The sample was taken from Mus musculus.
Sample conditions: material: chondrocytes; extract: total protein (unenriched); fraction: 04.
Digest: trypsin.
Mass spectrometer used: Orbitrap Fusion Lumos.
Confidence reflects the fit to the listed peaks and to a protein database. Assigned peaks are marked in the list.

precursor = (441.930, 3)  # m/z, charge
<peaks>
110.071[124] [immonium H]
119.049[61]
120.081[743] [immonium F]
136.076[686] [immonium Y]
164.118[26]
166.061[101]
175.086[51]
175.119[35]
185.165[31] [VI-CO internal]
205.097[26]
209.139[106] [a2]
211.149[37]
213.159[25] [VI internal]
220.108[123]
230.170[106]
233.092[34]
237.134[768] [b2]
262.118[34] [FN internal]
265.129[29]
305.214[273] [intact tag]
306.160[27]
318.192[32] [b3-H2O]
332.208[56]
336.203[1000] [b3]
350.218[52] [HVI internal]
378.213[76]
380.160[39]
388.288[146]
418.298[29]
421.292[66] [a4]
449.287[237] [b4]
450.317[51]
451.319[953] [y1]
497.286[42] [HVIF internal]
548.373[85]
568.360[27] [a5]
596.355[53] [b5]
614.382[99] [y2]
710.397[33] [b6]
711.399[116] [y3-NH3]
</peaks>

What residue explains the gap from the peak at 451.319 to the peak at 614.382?
A residue mass of 163.063, that of tyrosine (Y), matches the observed gap of 163.063.

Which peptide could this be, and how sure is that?
VHVIFNYK[TMTpro]
Confidence in the match: 99%